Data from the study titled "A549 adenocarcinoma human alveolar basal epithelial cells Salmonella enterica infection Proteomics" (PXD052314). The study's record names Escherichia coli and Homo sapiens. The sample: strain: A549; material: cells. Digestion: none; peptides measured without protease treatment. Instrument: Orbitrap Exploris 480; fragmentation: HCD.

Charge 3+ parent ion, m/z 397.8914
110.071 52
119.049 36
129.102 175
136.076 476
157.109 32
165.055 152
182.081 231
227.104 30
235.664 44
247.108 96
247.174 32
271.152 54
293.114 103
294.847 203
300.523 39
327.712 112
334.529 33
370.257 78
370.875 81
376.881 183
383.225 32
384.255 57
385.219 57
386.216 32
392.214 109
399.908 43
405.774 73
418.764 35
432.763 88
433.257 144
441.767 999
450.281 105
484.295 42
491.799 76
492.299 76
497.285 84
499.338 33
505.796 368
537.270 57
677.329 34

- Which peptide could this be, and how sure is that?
  RNKVRIDQY, 99%

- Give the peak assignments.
    136.076 imm(Y)
  182.081 y1+
  271.152 b2+
  293.114 y2-NH3+
  327.712 b5++
  384.255 b6++
  385.219 int RID
  392.214 parent-NH3+++
  432.763 b7-H2O++
  433.257 b7-NH3++
  441.767 b7++
  497.285 b8-NH3++
  505.796 b8++
  677.329 y5-NH3+

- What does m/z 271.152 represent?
  m/z: 271.152 | Ion: b2+ | Description: the first 2 residues (RN), charge 1+

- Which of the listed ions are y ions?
  y1.